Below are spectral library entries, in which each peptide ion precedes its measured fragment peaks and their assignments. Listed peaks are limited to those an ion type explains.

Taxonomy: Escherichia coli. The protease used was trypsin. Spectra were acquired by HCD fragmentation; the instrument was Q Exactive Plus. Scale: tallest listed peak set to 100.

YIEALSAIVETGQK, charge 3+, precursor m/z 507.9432
mz=129.103 int=24 <y1-H2O+>, mz=130.086 int=10 <y1-NH3+>, mz=136.076 int=43 <imm Y>, mz=147.113 int=17 <y1+>, mz=157.134 int=15 <internal AL-CO>,
mz=173.092 int=8 <internal EA-CO>, mz=173.128 int=3 <internal LS-CO>, mz=185.128 int=4 <internal AL>, mz=185.165 int=19 <internal IV-CO>, mz=186.087 int=3 <internal GQ>,
mz=201.087 int=8 <internal EA>, mz=201.123 int=12 <internal LS>, mz=213.160 int=8 <internal IV>, mz=215.139 int=8 <internal IE-CO>, mz=229.118 int=14 <internal VE>,
mz=243.134 int=3 <internal IE>, mz=249.159 int=47 <a2+>, mz=258.144 int=3 <y2-NH3+>, mz=275.172 int=7 <y2+>, mz=277.154 int=14 <b2+>,
mz=287.134 int=13 <internal TGQ>, mz=314.171 int=15 <internal IEA>, mz=331.178 int=3 <y6++>, mz=332.194 int=19 <y3+>, mz=406.196 int=7 <b3+>,
mz=433.240 int=48 <y4+>, mz=477.233 int=21 <b4+>, mz=544.271 int=18 <y5-H2O+>, mz=562.281 int=54 <y5+>, mz=590.316 int=3 <b5+>,
mz=644.322 int=4 <y6-NH3+>, mz=659.335 int=11 <b6-H2O+>, mz=661.351 int=100 <y6+>, mz=677.345 int=3 <b6+>, mz=730.375 int=13 <b7-H2O+>,
mz=748.381 int=9 <b7+>, mz=774.432 int=19 <y7+>, mz=845.476 int=4 <y8+>
Confidence in the match: 99%

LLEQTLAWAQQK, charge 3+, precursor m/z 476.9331
mz=101.071 int=12 <imm Q>, mz=102.055 int=9 <imm E>, mz=129.103 int=34 <y1-H2O+>, mz=130.087 int=10 <y1-NH3+>, mz=147.113 int=20 <y1+>,
mz=159.092 int=77 <imm W>, mz=187.145 int=10 <internal TL-CO>, mz=197.129 int=18 <internal TL-H2O>, mz=199.181 int=33 <a2+>, mz=200.104 int=12 <internal AQ>,
mz=215.139 int=18 <internal TL>, mz=227.176 int=20 <b2+>, mz=230.128 int=12 <internal AW-CO>, mz=243.134 int=10 <internal LE>, mz=257.124 int=9 <internal QQ>,
mz=257.161 int=11 <y2-H2O+>, mz=258.123 int=14 <internal AW>, mz=258.146 int=14 <y2-NH3+>, mz=275.171 int=24 <y2+>, mz=322.163 int=31 <y5-NH3++>,
mz=330.678 int=11 <y5++>, mz=356.217 int=12 <b3+>, mz=385.220 int=22 <y3-H2O+>, mz=386.206 int=23 <y3-NH3+>, mz=403.230 int=11 <y3+>,
mz=474.267 int=100 <y4+>, mz=484.276 int=6 <b4+>, mz=567.314 int=28 <b5-H2O+>, mz=568.305 int=5 <b5-NH3+>, mz=585.328 int=42 <b5+>,
mz=660.346 int=76 <y5+>, mz=680.399 int=5 <b6-H2O+>, mz=731.384 int=81 <y6+>
Confidence in the match: 99%

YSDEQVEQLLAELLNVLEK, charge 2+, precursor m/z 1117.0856
mz=214.118 int=4 <internal NV>, mz=240.096 int=13 <internal EQ-H2O>, mz=245.076 int=14 <internal DE>, mz=258.107 int=15 <internal EQ>, mz=258.143 int=17 <y2-H2O+>,
mz=276.153 int=21 <y2+>, mz=314.169 int=4 <internal LAE>, mz=327.202 int=4 <internal LNV>, mz=332.107 int=13 <internal SDE>, mz=339.165 int=7 <internal EQV-H2O>,
mz=348.119 int=6 <b3-H2O+>, mz=355.123 int=3 <internal DEQ-H2O>, mz=357.177 int=6 <internal EQV>, mz=366.128 int=16 <b3+>, mz=373.134 int=16 <internal DEQ>,
mz=389.237 int=45 <y3+>, mz=460.165 int=12 <internal SDEQ>, mz=467.175 int=4 <a4+>, mz=477.158 int=6 <b4-H2O+>, mz=488.305 int=26 <y4+>,
mz=495.172 int=18 <b4+>, mz=602.348 int=44 <y5+>, mz=605.220 int=4 <b5-H2O+>, mz=606.209 int=6 <b5-NH3+>, mz=623.226 int=25 <b5+>,
mz=704.288 int=5 <b6-H2O+>, mz=705.273 int=11 <b6-NH3+>, mz=715.432 int=39 <y6+>, mz=722.294 int=21 <b6+>, mz=828.516 int=37 <y7+>,
mz=851.340 int=15 <b7+>, mz=957.554 int=43 <y8+>, mz=979.394 int=7 <b8+>, mz=1028.596 int=100 <y9+>, mz=1074.471 int=6 <b9-H2O+>,
mz=1092.472 int=35 <b9+>, mz=1141.677 int=90 <y10+>, mz=1205.565 int=5 <b10+>, mz=1254.756 int=50 <y11+>, mz=1276.601 int=4 <b11+>,
mz=1365.785 int=11 <y12-NH3+>, mz=1382.824 int=39 <y12+>, mz=1405.627 int=7 <b12+>, mz=1493.842 int=11 <y13-H2O+>, mz=1511.859 int=83 <y13+>,
mz=1610.930 int=34 <y14+>, mz=1739.001 int=5 <y15+>
Confidence in the match: 99%

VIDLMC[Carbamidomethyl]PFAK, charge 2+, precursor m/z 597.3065
mz=84.082 int=1 <imm K-NH3>, mz=86.097 int=69 <imm L/I>, mz=104.053 int=3 <imm M>, mz=120.081 int=6 <imm F>, mz=129.103 int=4 <y1-H2O+>,
mz=130.087 int=1 <y1-NH3+>, mz=147.113 int=4 <y1+>, mz=185.165 int=100 <a2+>, mz=201.123 int=7 <y2-NH3+>, mz=213.160 int=25 <b2+>,
mz=218.151 int=4 <y2+>, mz=229.118 int=7 <internal ID>, mz=245.131 int=2 <internal LM>, mz=292.077 int=2 <internal MC[Carbamidomethyl]>, mz=316.166 int=2 <internal PFA>,
mz=328.187 int=23 <b3+>, mz=342.202 int=1 <internal IDL>, mz=360.157 int=1 <internal DLM>, mz=365.217 int=1 <y3+>, mz=405.160 int=4 <internal LMC[Carbamidomethyl]>,
mz=462.271 int=34 <y4+>, mz=520.190 int=1 <internal DLMC[Carbamidomethyl]>, mz=605.275 int=1 <y5-NH3+>, mz=622.304 int=15 <y5+>, mz=753.340 int=20 <y6+>,
mz=866.424 int=16 <y7+>, mz=981.453 int=49 <y8+>, mz=1094.539 int=1 <y9+>
Confidence in the match: 99%